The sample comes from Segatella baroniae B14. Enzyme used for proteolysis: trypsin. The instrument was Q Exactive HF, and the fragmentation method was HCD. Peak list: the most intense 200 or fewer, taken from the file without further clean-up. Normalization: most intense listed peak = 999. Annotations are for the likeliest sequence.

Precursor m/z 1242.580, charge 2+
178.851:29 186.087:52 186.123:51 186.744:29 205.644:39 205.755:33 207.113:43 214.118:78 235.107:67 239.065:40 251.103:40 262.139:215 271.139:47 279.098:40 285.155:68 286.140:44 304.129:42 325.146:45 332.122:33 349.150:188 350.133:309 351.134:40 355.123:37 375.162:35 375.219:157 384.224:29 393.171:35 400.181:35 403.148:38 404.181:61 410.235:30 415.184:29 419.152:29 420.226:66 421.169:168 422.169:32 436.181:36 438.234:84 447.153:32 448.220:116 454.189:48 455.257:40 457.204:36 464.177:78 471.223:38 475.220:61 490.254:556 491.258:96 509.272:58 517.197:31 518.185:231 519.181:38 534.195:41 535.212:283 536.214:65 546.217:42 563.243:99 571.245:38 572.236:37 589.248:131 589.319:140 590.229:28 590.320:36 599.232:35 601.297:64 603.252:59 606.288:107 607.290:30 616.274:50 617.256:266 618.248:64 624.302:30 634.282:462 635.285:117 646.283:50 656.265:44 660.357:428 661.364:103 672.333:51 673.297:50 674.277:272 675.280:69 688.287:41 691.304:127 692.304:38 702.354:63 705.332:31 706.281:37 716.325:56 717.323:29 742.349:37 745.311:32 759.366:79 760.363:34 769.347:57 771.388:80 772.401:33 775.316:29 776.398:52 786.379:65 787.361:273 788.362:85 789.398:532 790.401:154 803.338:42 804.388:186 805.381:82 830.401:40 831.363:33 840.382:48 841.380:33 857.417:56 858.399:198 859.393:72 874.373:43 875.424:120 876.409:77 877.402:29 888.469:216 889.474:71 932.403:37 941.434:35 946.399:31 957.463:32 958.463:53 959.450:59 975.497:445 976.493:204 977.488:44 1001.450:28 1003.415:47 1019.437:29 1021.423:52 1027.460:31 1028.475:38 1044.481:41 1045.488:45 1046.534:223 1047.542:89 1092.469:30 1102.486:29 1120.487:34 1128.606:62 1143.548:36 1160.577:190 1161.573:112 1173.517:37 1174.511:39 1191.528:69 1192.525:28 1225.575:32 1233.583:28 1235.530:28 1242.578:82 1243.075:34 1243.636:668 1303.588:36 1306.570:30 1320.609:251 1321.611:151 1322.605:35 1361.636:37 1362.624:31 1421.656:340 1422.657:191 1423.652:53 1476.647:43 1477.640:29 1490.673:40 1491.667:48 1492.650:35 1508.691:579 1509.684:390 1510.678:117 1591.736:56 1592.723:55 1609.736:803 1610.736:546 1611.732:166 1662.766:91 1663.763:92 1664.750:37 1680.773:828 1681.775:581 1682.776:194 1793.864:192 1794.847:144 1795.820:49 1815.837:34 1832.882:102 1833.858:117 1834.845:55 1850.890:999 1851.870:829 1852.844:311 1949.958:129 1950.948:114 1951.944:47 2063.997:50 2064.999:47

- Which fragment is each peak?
  262.139 y2+ +DK, 375.219 y3+ +I, 490.254 y4+ +D, 589.319 y5+ +V, 660.357 y6+ +A, 789.398 y7+ +E, 888.469 y8+ +V, 975.497 y9+ +S, 1046.534 y10+ +A, 1160.577 y11+ +N, 1320.609 y12+ +C[Carbamidomethyl], 1421.656 y13+ +T, 1508.691 y14+ +S, 1609.736 y15+ +T, 1680.773 y16+ +A, 1793.864 y17+ +L, 1850.890 y18+ +G, 1949.958 y19+ +V, 2063.997 y20+ +N, 350.133 b3+ +ADY, 421.169 b4+ +A, 535.212 b5+ +N, 634.282 b6+ +V, 691.304 b7+ +G, 804.388 b8+ +L, 875.424 b9+ +A, 771.388 y7-H2O+, 1143.548 y11-NH3+, 1303.588 y12-NH3+, 1490.673 y14-H2O+, 1591.736 y15-H2O+, 1662.766 y16-H2O+, 1832.882 y18-H2O+, 1833.858 y18-NH3+, 332.122 b3-H2O+, 518.185 b5-NH3+, 616.274 b6-H2O+, 617.256 b6-NH3+, 673.297 b7-H2O+, 674.277 b7-NH3+, 786.379 b8-H2O+, 787.361 b8-NH3+, 857.417 b9-H2O+, 858.399 b9-NH3+, 958.463 b10-H2O+, 959.450 b10-NH3+, 1045.488 b11-H2O+, 1306.570 b13-H2O+, 1492.650 b15-NH3+, 606.288 a6+, 776.398 a8+, 1233.583 precursor-H2O++, 1242.578 precursor++, 186.087 int AN, 186.123 int NV-CO, 207.113 int YA-CO, 214.118 int NV, 235.107 int YA, 251.103 int DY-CO, 271.139 int NVG, 279.098 int DY, 285.155 int ANV, 286.140 int AVD, 349.150 int YAN, 384.224 int NVGL, 415.184 int EAVD, 448.220 int YANV, 464.177 int DYAN, 351.134 b3+ 13C, 422.169 b4+ 13C, 491.258 y4+ 13C, 536.214 b5+ 13C, 590.320 y5+ 13C, 607.290 a6+ 13C, 635.285 b6+ 13C, 661.364 y6+ 13C, 675.280 b7-NH3+ 13C, 692.304 b7+ 13C, 788.362 b8-NH3+ 13C, 790.401 y7+ 13C, 889.474 y8+ 13C, 976.493 y9+ 13C, 977.488 y9+ 13C2, 1047.542 y10+ 13C, 1161.573 y11+ 13C, 1243.075 precursor++ 13C, 1321.611 y12+ 13C, 1322.605 y12+ 13C2, 1422.657 y13+ 13C, 1423.652 y13+ 13C2, 1491.667 y14-H2O+ 13C, 1509.684 y14+ 13C, 1510.678 y14+ 13C2, 1610.736 y15+ 13C, 1611.732 y15+ 13C2, 1663.763 y16-H2O+ 13C, 1681.775 y16+ 13C, 1682.776 y16+ 13C2, 1950.948 y19+ 13C, 1951.944 y19+ 13C2, 2064.999 y20+ 13C

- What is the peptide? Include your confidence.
  ADYANVGLATSTC[Carbamidomethyl]NASVEAVDIDK (0.99)

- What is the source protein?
  Outer membrane protein (PBR_0330, D8DXY1), residues 101 to 124.

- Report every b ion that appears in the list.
  b3, b4, b5, b6, b7, b8 and b9.

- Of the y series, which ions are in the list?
  y2, y3, y4, y5, y6, y7, y8, y9, y10, y11, y12, y13, y14, y15, y16, y17, y18, y19 and y20.

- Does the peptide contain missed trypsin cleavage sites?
  No, none.